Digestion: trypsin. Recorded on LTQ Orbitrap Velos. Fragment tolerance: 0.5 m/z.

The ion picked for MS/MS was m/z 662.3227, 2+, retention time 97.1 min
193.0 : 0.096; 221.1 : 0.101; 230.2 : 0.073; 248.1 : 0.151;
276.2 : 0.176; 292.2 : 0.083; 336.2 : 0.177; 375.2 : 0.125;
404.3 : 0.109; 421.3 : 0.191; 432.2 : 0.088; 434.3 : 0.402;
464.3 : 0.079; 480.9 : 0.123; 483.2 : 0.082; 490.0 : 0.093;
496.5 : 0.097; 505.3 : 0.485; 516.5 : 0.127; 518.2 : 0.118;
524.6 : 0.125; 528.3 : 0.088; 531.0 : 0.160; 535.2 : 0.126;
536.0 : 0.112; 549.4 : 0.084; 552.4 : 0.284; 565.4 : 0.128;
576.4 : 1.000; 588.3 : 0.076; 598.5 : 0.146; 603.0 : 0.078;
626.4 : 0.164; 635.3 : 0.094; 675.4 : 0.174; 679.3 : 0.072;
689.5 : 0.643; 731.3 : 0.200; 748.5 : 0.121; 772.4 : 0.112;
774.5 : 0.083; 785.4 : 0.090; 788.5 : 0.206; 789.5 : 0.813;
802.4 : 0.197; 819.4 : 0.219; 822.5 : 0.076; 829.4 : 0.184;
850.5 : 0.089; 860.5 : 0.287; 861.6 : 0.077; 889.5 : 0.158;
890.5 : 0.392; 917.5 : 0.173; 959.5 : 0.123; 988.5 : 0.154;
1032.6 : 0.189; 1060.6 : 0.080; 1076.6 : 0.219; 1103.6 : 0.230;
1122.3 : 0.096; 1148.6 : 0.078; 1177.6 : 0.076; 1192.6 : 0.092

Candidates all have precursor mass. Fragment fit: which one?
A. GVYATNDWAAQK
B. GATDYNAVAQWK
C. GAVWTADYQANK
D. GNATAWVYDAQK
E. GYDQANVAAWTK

Candidate E. The counts of b and y ions that match are 2 for A, 4 for B, 2 for C, 2 for D and 19 for E.

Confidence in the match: firm, 99%
Identified fragments: 248.1 [y(2)], 434.3 [y(3)], 505.3 [y(4)], 576.4 [y(5)], 675.4 [y(6)], 789.5 [y(7)], 860.5 [y(8)], 988.5 [y(9)], 1103.6 [y(10)], 552.4 [y(10)²⁺], 221.1 [b(2)], 336.2 [b(3)], 464.3 [b(4)], 535.2 [b(5)], 748.5 [b(7)], 819.4 [b(8)], 890.5 [b(9)], 1076.6 [b(10)], 1177.6 [b(11)], 230.2 [y(2)-H2O], 772.4 [y(7)-NH3], 518.2 [b(5)-NH3], 731.3 [b(7)-NH3], 802.4 [b(8)-NH3], 861.6 [y(8) 13C]